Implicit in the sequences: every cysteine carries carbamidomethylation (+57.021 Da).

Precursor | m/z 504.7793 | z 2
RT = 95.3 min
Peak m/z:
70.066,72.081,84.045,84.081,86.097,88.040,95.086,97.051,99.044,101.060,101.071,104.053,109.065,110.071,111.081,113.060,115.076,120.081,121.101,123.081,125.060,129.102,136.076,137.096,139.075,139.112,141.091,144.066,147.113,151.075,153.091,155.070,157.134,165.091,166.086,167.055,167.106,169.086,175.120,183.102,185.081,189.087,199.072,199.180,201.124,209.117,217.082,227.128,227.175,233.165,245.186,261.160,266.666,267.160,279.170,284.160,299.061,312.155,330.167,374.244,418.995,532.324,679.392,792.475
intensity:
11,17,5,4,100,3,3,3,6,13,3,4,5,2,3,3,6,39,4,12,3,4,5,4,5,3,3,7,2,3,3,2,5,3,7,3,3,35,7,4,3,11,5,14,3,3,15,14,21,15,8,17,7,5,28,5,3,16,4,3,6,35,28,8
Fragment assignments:
* 86.097 = immonium L/I
* 120.081 = immonium F
* 532.324 = y4
* 679.392 = y5
* 261.160 = int IF
* 312.155 = b3-H2O
* 233.165 = int IF-CO
* 217.082 = b2
* 70.066 = immonium P
* 189.087 = a2
* 792.475 = y6
* 175.120 = y1
* 266.666 = y4(2+)
* 199.072 = b2-H2O
* 330.167 = b3
* 88.040 = a1
Rank 1: DTIFPLFR
Est. probability: 0.90
Could also be: none found
Mods: none
Molecular formula: C49H73N11O12
Theoretical neutral mass: 1007.5440 Da
Precursor mass error: +0.0 ppm
Protein match: Calcineurin-like phosphoesterase (GL50803_0016894, A8BG44)
Position in protein: 56-63
Protein's organism: Giardia intestinalis
Residues whose order the peaks leave open: D1-T2, P5-F7

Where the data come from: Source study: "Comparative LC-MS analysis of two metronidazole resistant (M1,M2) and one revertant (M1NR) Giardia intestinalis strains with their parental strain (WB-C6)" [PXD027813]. The biological source of the sample is Giardia lamblia ATCC 50803. Experimental condition: material: trophozoite cells; medium: TYI-S-33; strain: WB-C6; genotype: parental, metronidazole sensitive. Enzymatic digestion was performed using trypsin. Fragmentation was carried out by HCD, with Q Exactive Plus as the instrument.